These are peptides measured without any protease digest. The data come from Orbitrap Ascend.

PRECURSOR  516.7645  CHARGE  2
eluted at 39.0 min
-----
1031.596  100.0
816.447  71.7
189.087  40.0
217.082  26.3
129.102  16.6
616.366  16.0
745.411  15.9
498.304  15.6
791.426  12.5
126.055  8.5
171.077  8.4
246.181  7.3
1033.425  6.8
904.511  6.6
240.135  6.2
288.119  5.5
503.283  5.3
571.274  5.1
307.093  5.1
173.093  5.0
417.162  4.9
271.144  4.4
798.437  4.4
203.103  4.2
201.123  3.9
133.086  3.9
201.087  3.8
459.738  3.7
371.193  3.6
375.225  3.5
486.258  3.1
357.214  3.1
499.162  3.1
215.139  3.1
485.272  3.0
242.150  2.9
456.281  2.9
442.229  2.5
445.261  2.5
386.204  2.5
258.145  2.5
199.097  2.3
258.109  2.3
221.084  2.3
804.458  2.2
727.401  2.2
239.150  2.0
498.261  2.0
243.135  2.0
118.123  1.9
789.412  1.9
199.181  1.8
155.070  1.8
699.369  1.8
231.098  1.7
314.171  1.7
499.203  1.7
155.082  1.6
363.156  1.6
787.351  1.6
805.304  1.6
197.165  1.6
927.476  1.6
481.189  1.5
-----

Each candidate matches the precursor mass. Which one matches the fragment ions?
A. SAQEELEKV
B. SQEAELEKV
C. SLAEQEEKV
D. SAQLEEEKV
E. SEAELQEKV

Select E (SEAELQEKV).

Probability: 99%
Explained peaks:
816.447: y7
189.087: a2
217.082: b2
616.366: y5
745.411: y6
246.181: y2
240.135: internal-EK-H2O
288.119: b3
503.283: y4
173.093: internal-EA-CO
417.162: b4
798.437: y7-H2O
201.087: internal-EA
371.193: internal-ELQ
375.225: y3
486.258: y4-NH3
357.214: y3-H2O
215.139: internal-EL-CO
485.272: y4-H2O
242.150: internal-LQ
442.229: internal-AELQ
386.204: internal-QEK
258.145: internal-EK
258.109: internal-QE
727.401: y6-H2O
243.135: internal-EL
314.171: internal-AEL
787.351: b7
927.476: y8-H2O